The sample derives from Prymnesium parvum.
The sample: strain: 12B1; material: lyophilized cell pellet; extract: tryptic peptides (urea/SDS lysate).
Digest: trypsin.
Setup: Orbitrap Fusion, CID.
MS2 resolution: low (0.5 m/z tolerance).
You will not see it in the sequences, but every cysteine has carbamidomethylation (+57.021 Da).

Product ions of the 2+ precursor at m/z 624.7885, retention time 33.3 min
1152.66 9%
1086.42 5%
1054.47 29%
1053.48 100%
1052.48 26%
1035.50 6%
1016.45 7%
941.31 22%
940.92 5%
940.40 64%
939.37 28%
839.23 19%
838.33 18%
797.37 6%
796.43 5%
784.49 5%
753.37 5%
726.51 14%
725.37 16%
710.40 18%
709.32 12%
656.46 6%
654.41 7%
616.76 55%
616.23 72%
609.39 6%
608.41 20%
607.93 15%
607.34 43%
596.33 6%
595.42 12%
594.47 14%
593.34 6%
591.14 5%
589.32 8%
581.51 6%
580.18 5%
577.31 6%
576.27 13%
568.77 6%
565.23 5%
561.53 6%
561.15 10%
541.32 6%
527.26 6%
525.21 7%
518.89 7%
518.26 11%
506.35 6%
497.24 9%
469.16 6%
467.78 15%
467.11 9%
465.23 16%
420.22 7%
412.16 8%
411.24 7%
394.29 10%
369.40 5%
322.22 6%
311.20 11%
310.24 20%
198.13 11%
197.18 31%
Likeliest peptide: PVITEDEACSK
Conf.: very strong
Modified residues: only the fixed ones
Molecular formula: C51H85N13O21S
Mass error: -6.3 ppm
Cleavages seen: 7 of 10
Source protein: EF-hand domain-containing protein (AB1Y20_000132, A0AB34K3R6)
Location: 115-125
Precursor neutral mass: 1247.562 Da
Order not shown by the fragments: P1-V2, C9-K11
Fragment ions:
197.18,b2
310.24,b3
394.29,y3
411.24,b4
465.23,y4
576.27,y5-H2O or y10(2+)
594.47,y5
616.23,parent-H2O(2+)
616.76,parent-NH3(2+)
709.32,y6
784.49,b7
838.33,y7
939.37,y8
1035.50,y9-NH3
1052.48,y9